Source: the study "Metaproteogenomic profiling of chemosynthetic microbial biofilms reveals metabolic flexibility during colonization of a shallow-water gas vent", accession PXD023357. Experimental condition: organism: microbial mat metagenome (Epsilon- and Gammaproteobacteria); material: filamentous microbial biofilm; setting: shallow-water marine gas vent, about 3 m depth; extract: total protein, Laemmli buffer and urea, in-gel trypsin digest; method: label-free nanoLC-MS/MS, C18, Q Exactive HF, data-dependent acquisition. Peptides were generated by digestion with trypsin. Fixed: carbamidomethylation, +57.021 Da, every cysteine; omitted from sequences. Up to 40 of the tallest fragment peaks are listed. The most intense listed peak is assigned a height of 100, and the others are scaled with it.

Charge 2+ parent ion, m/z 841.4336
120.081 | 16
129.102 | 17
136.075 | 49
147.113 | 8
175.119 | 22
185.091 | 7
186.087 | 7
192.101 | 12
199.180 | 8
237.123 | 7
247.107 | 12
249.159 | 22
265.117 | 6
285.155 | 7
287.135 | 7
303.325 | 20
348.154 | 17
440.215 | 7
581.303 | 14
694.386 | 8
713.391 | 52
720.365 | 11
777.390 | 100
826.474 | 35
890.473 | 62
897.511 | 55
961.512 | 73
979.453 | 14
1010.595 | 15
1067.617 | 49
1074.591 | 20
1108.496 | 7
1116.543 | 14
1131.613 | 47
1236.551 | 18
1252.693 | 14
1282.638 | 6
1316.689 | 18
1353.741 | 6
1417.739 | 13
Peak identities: 175.12 = y1 +R | 720.37 = y6 | 777.39 = y7 +G | 890.47 = y8 +I | 961.51 = y9 +A | 1074.59 = y10 +L | 1131.61 = y11 +G | 1316.69 = y13 +GQ | 1417.74 = y14 +T | 265.12 = b2 +YT | 287.14 = y2-NH3 | 713.39 = y7-CH4SO | 826.47 = y8-CH4SO | 897.51 = y9-CH4SO | 1010.60 = y10-CH4SO | 1067.62 = y11-CH4SO | 1252.69 = y13-CH4SO | 1353.74 = y14-CH4SO | 247.11 = b2-H2O | 348.15 = b3-H2O | 237.12 = a2 | 186.09 = internal-GQ | 136.08 = imm. Y
Possible peptides:
* YTTGQGLAIGGM(+15.99)IVER, firm
Formula: C72H120N20O24S
Error: +1.3 ppm
Backbone bonds with an ion: 9 of 15
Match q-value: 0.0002
Precursor neutral mass: 1680.853 Da